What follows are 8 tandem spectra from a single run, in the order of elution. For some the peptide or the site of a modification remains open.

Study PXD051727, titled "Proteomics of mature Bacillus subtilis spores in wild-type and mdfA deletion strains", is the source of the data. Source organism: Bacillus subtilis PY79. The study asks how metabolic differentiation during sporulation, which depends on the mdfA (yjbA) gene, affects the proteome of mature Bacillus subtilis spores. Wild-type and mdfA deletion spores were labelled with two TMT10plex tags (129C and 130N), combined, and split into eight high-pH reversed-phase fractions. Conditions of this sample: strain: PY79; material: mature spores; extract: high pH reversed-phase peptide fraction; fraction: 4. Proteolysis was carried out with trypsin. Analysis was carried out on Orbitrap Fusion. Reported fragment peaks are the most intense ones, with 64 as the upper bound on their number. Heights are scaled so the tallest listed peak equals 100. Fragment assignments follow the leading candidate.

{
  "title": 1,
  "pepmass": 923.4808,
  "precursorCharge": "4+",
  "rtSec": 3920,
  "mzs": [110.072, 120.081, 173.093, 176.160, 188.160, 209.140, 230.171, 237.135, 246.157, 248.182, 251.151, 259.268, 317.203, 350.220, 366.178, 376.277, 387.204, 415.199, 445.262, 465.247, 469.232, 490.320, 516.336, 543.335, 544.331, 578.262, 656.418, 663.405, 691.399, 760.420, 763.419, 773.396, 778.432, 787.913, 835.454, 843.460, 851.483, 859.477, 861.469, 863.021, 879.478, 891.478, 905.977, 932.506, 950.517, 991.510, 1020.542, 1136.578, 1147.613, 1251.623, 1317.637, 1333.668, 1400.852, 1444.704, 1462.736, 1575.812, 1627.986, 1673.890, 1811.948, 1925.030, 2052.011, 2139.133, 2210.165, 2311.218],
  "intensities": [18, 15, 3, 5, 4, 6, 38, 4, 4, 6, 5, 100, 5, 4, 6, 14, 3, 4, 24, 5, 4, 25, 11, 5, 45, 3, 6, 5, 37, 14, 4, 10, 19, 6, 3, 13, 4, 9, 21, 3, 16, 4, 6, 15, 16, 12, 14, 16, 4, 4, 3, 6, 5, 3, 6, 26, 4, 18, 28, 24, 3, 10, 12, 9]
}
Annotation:
imm(H): 110.072
imm(F): 120.081
internal TA: 173.093
internal HV-CO: 209.140
whole tag: 230.171
internal HV: 237.135
internal IH: 251.151
b1: 317.203
internal IHV: 350.220
internal DIH: 366.178
y1: 376.277
b2: 445.262
internal VDIH: 465.247
y2: 490.320
a3: 516.336
b3: 544.331
a4: 663.405
b4: 691.399
b5-H2O: 760.420
y5: 763.419
b5: 778.432
y12²⁺: 787.913
a6: 851.483
b6-H2O: 861.469
b6: 879.478
y14²⁺: 905.977
b7-H2O: 932.506
b7: 950.517
y7: 991.510
b9: 1136.578
y8: 1147.613
y10: 1333.668
y11-NH3: 1444.704
y13: 1673.890
Best hit: (+229.16)-SQVFSTAADNQTAVDIHVLQGERPMSADNK(+229.16) as its M+3 isotope
Reliability: 80%
Alternative assignments: (+229.16)-SQVFSTAADN(+0.98)QTAVDIHVLQGERPMSADNK(+229.16) as its M+2 isotope, probability 15%
The extra dalton could be deamidation or an isotope peak.

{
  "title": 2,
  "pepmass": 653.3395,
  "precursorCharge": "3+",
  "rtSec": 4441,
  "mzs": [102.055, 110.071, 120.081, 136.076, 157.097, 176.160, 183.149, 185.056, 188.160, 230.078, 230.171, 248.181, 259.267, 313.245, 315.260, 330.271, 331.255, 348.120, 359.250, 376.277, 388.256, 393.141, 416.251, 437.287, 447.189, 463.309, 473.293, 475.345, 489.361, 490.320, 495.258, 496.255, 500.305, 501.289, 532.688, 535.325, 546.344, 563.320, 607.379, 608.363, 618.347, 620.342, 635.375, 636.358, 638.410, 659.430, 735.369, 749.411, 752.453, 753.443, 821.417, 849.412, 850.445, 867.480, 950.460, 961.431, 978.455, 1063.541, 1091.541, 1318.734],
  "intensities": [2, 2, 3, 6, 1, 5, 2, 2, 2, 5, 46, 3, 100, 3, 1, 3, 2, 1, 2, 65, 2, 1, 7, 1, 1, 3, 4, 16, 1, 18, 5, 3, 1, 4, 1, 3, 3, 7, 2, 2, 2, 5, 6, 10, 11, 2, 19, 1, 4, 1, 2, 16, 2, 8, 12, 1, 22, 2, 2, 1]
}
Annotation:
imm(E): 102.055
imm(F): 120.081
imm(Y): 136.076
internal DN: 230.078
whole tag: 230.171
y1-NH3: 359.250
y1: 376.277
a1: 388.256
internal N(+0.98)NY: 393.141
b1: 416.251
y2: 475.345
a2: 535.325
b2: 563.320
b3: 620.342
y3: 638.410
b4: 735.369
y4: 752.453
a5: 821.417
b5: 849.412
y5: 867.480
a6: 950.460
b6-NH3: 961.431
b6: 978.455
a7: 1063.541
b7: 1091.541
Best hit: (+229.16)-WFGDNELN(+0.98)NYVK(+229.16)
Reliability: 60%
Alternative assignments: (+229.16)-WFGDNELNN(+0.98)YVK(+229.16), probability 40%
Same sequence; the site is what is uncertain.

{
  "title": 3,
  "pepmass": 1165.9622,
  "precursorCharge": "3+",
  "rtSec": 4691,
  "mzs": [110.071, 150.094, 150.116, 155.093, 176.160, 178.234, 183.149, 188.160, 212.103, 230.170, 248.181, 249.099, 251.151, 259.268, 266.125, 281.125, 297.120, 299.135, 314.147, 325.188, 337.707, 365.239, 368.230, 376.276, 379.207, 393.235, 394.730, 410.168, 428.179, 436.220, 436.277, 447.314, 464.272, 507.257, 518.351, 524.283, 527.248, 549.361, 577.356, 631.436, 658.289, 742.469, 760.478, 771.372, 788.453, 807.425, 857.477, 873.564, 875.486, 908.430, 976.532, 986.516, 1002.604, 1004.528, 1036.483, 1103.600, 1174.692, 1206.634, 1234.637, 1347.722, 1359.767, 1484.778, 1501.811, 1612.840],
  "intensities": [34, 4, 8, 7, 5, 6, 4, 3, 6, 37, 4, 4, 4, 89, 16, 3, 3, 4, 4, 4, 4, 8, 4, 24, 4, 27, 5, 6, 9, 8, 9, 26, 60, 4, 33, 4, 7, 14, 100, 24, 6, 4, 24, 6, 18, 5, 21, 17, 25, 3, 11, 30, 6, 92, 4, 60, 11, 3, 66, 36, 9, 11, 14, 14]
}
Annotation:
imm(H): 110.071
internal PN: 212.103
whole tag: 230.170
internal IH: 251.151
internal HQ: 266.125
internal PNS-H2O: 281.125
internal PNS: 299.135
internal QGQ: 314.147
internal LPN: 325.188
a1: 365.239
y1: 376.276
internal IHQ: 379.207
b1: 393.235
internal PNSE: 428.179
a2: 436.277
y2: 447.314
b2: 464.272
y3: 518.351
internal PLGGAQ: 524.283
internal PNSEV: 527.248
a3: 549.361
b3: 577.356
y4: 631.436
internal PNSEVM: 658.289
y5-H2O: 742.469
y5: 760.478
b5: 788.453
b6-H2O: 857.477
y6: 873.564
b6: 875.486
a7: 976.532
b7-H2O: 986.516
y7: 1002.604
b7: 1004.528
b8: 1103.600
y9: 1174.692
a9: 1206.634
b9: 1234.637
b10: 1347.722
y11: 1359.767
b11: 1484.778
b12: 1612.840
Best hit: (+229.16)-YALPNSEVMIHQPLGGAQGQATEIEIAAK(+229.16) as its M+1 isotope
Reliability: 95%

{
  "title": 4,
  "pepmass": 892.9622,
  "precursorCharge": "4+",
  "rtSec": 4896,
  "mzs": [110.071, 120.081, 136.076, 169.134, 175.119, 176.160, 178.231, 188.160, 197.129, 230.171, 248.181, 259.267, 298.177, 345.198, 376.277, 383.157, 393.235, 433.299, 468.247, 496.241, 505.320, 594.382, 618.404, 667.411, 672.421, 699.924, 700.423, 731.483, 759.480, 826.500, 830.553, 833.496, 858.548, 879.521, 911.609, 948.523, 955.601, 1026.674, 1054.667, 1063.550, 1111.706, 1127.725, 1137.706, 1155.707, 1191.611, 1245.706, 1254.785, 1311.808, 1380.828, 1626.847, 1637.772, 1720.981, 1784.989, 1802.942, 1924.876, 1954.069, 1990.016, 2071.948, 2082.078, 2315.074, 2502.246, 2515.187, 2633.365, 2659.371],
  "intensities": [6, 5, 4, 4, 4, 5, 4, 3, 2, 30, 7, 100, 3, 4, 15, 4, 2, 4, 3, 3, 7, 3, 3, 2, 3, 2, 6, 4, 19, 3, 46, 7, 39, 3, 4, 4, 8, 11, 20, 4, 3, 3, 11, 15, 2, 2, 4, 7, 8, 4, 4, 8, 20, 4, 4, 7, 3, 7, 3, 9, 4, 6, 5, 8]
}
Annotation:
imm(F): 120.081
imm(Y): 136.076
whole tag: 230.171
internal PVT: 298.177
b1: 345.198
y1: 376.277
y2: 505.320
y3: 618.404
b10²⁺: 699.924
a3: 731.483
b3: 759.480
a4: 830.553
y5: 833.496
b4: 858.548
y6: 948.523
b5: 955.601
a6: 1026.674
b6: 1054.667
a7: 1127.725
b7-H2O: 1137.706
b7: 1155.707
b8: 1254.785
b9: 1311.808
b10-H2O: 1380.828
y11: 1637.772
y14: 1924.876
y15: 2071.948
y18: 2315.074
y20: 2515.187
Best hit: (+229.16)-DK(+229.16)GVPVTVGSVFTADQFYNDDSQIEK(+229.16) + a sodium ion in place of a proton (+21.982 Da) (site open)
Reliability: 90%

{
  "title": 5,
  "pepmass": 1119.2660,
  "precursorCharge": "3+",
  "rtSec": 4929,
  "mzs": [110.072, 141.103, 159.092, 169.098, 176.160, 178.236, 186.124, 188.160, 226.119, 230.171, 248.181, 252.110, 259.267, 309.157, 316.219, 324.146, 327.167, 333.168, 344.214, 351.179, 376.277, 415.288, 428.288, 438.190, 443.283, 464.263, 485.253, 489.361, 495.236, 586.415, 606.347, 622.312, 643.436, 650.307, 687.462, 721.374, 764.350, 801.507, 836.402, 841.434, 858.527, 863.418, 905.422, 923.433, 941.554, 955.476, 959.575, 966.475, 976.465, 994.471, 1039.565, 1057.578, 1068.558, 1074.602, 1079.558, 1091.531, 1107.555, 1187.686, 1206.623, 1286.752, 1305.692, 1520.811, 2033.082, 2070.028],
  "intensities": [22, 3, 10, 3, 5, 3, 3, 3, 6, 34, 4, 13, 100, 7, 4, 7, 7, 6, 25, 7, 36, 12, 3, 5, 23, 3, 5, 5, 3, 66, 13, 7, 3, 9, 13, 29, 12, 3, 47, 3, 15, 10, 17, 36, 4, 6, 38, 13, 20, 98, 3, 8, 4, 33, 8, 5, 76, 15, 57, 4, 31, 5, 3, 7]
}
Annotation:
imm(H): 110.072
internal PA-CO: 141.103
imm(W): 159.092
internal PA: 169.098
internal PAG: 226.119
whole tag: 230.171
internal HN: 252.110
a1: 316.219
internal WH: 324.146
internal PAGT: 327.167
b1: 344.214
internal HNV: 351.179
y1: 376.277
a2: 415.288
internal WHN: 438.190
b2: 443.283
internal HNVI: 464.263
y2: 489.361
y3: 586.415
b3: 606.347
internal PAGTWH: 650.307
y4: 687.462
b4: 721.374
y5: 801.507
b5: 836.402
y6: 858.527
b6-H2O: 905.422
b6: 923.433
y7: 959.575
a7: 966.475
b7-H2O: 976.465
b7: 994.471
y8-NH3: 1057.578
y8: 1074.602
a8: 1079.558
b8: 1107.555
y9: 1187.686
b9: 1206.623
y10: 1286.752
b10: 1305.692
y17-NH3: 2033.082
Best hit: (+229.16)-NVYDDSAIVVPAGTWHNVIN(+0.98)TGNTPLK(+229.16) as its M+1 isotope
Reliability: 75%
Alternative assignments: (+229.16)-NVYDDSAIVVPAGTWHN(+0.98)VIN(+0.98)TGNTPLK(+229.16), probability 15%
The extra dalton could be deamidation or an isotope peak.

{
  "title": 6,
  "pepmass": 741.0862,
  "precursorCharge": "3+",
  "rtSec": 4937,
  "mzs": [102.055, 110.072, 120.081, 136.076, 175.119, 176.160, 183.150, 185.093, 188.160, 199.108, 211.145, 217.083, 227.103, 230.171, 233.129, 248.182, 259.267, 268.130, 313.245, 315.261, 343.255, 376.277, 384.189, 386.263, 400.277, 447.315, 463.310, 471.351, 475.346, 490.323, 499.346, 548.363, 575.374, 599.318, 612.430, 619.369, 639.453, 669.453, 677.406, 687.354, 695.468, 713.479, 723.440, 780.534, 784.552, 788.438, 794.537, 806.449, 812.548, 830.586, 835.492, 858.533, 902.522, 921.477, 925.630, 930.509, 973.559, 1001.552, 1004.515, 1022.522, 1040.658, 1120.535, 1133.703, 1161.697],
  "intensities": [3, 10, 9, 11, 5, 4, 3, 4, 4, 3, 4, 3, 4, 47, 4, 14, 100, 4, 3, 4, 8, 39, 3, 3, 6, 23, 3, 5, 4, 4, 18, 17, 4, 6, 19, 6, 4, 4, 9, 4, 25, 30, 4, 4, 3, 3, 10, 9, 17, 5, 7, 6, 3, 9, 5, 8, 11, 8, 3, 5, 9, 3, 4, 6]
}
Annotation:
imm(E): 102.055
internal TD: 217.083
whole tag: 230.171
a1: 315.261
b1: 343.255
y1: 376.277
b2: 400.277
y2: 447.315
a3: 471.351
b3: 499.346
y3: 548.363
b4: 612.430
y4: 677.406
b5-H2O: 695.468
b5: 713.479
a6: 784.552
y5-H2O: 788.438
b6-H2O: 794.537
y5: 806.449
b6: 812.548
y6: 921.477
b7: 925.630
y7-H2O: 1004.515
y7: 1022.522
b8: 1040.658
Best hit: (+229.16)-IGVLTVLN(+0.98)GTTDEETAK(+229.16) as its M+1 isotope
Reliability: 90%

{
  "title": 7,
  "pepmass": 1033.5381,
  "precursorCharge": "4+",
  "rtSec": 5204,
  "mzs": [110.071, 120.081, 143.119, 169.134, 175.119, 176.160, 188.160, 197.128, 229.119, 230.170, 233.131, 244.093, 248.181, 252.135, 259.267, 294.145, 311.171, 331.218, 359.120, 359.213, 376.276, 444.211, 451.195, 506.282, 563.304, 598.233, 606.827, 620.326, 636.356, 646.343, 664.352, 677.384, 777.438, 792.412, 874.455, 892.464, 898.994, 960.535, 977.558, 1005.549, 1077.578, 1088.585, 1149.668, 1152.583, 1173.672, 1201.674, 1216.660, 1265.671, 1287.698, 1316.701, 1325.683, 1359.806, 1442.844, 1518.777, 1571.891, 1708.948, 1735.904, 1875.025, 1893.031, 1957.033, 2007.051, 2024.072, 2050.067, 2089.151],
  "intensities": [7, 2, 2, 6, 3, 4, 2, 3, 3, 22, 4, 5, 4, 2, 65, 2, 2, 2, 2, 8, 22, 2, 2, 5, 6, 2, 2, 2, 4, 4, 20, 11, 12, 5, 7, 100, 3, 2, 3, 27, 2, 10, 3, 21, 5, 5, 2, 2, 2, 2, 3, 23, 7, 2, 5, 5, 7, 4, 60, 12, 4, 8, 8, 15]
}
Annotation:
imm(H): 110.071
imm(F): 120.081
internal PV-CO: 169.134
internal PV: 197.128
internal LD: 229.119
whole tag: 230.170
internal EN: 244.093
internal NPV: 311.171
a1: 331.218
b1: 359.213
y1: 376.276
internal PSHE: 451.195
b2: 506.282
b3: 563.304
a4: 636.356
b4-H2O: 646.343
b4: 664.352
b5: 777.438
b6-H2O: 874.455
b6: 892.464
a7: 977.558
b7: 1005.549
b8-CH4SO: 1088.585
b8: 1152.583
b9-CH4SO: 1201.674
b9: 1265.671
Best hit: (+229.16)-EFGTLDIM(+15.99)INN(+0.98)AGLENPVPSHEMPLK(+229.16)DWEK(+229.16) as its M+2 isotope
Reliability: 30%
Alternative assignments: (+229.16)-EFGTLDIM(+15.99)IN(+0.98)NAGLENPVPSHEMPLK(+229.16)DWEK(+229.16) as its M+2 isotope, probability 25%; (+229.16)-EFGTLDIM(+15.99)INNAGLEN(+0.98)PVPSHEMPLK(+229.16)DWEK(+229.16) as its M+2 isotope, probability 20%; (+229.16)-EFGTLDIM(+15.99)INNAGLENPVPSHEMPLK(+229.16)DWEK(+229.16) as its M+3 isotope, probability 10%
The extra dalton could be deamidation or an isotope peak.

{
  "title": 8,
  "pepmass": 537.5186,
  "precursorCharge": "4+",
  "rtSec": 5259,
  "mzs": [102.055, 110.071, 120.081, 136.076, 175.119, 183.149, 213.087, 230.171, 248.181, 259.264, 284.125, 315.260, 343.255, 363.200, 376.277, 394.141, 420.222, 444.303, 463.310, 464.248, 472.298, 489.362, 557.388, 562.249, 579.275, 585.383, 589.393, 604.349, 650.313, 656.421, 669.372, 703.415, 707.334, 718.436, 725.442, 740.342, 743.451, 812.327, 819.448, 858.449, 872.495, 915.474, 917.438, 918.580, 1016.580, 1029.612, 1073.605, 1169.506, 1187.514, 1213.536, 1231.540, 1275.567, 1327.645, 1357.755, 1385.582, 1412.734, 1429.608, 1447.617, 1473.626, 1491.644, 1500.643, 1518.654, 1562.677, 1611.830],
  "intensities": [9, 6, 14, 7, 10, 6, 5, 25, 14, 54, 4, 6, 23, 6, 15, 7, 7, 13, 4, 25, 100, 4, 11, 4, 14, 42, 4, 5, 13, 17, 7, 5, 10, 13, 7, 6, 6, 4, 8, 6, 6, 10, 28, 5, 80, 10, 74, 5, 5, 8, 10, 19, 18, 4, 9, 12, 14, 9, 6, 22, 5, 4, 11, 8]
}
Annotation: no ion series assigned
Best hit: none found